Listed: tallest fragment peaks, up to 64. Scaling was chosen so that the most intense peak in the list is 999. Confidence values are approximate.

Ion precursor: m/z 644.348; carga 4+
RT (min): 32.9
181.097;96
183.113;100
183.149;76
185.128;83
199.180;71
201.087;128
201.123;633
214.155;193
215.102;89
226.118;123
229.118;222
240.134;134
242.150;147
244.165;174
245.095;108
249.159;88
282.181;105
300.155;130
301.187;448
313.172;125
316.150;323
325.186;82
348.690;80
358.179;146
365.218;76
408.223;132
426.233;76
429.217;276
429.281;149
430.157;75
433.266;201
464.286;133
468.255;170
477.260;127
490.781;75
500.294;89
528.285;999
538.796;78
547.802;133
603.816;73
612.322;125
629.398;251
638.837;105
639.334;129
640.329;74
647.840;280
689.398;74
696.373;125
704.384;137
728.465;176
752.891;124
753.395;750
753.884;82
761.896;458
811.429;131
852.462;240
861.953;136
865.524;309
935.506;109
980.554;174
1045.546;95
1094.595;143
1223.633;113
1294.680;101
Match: M(+15.99)PIAVPAGVTVDIAENN(+0.98)HVTVKGPK [98%]
Calculated mass: 2573.3523 Da; Share of listed intensity explained: 84%; Cleavages seen: 20 of 24; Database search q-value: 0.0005; Protein match: Large ribosomal subunit protein uL6 (rplF, A0AAQ2UDQ9); Residues: 7-31; Protein's organism: Roseburia intestinalis; Residues whose order the peaks leave open: M1-P2, P6-A7, T20-V21, P24-K25
Ions assigned:
b5	528.285
b8	753.395
int(VT)	201.123
y14(2+)	761.896
y3	301.187
int(TVD)	316.150
y8	865.524
y12(2+)	647.840
b4	429.217
y6	629.398
b9	852.462
int(DI)	229.118
y8(2+)	433.266
y7	728.465
y2	244.165
y9	980.554
y4	429.281
b3	358.179
y10	1094.595
y13(2+)	704.384
y16(2+)	861.953
b5-CH4SO	464.286
y10(2+)	547.802
y15(2+)	811.429
int(DIA)	300.155
y12-H2O(2+) M+1	639.334
int(AE)	201.087
y11(2+)	612.322
b7	696.373
y14-H2O(2+)	752.891
int(PAG)	226.118
y11	1223.633
b10-H2O	935.506
b2	245.095
y12-H2O(2+)	638.837
int(PIA)	282.181
y12	1294.680
int(VT-H2O)	183.113
b2-CH4SO	181.097
int(VD)	215.102
int(IA)	185.128
int(VPAG)	325.186
y10-H2O(2+)	538.796
b4-CH4SO	365.218
int(PAGVT)	426.233
int(AENN(+0.98))	430.157
y9(2+)	490.781
b8-CH4SO	689.398

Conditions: This sample is of Roseburia intestinalis L1-82 origin. The digest was prepared with trypsin. Instrument: Q Exactive, HCD.